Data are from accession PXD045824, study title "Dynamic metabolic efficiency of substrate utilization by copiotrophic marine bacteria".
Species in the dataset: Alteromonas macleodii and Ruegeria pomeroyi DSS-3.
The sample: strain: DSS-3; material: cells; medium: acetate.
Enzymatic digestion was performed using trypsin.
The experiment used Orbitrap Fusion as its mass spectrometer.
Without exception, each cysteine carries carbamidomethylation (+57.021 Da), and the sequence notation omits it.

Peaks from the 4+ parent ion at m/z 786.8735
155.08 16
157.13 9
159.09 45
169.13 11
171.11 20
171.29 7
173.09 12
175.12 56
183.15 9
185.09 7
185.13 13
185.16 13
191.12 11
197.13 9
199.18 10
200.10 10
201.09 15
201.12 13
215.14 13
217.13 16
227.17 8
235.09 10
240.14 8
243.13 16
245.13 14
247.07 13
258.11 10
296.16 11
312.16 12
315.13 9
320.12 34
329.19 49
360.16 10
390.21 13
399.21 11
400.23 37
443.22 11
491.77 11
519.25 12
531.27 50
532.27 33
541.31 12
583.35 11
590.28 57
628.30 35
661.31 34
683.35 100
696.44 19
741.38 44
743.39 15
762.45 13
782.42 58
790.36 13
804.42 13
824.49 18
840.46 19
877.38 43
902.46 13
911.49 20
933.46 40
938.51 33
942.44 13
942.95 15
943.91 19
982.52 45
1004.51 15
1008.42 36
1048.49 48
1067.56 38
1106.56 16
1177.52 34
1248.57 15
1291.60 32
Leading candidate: DLRDQIVAAFEGLEDSHAEGPFSEMAPGR (prob. 90%)
Theoretical neutral mass: 3143.4618 Da | Precursor mass error: +1.0 ppm | Intensity explained: 34% | Cleavages seen: 13 of 28 | Protein: coproporphyrinogen oxidase (hemF, Q5LMB0)
Fragment matches:
- 175.12: y1
- 531.27: y5
- 329.19: y3
- 1048.49: y10
- 982.52: b9
- 741.38: b6
- 877.38: y8-NH3
- 400.23: y4
- 628.30: b5
- 1177.52: y11
- 911.49: b8
- 840.46: b7
- 943.91: y18 2+
- 1248.57: y12
- 201.12: a2
- 312.16: y3-NH3
- 491.77: b9 2+
- 258.11: int AEG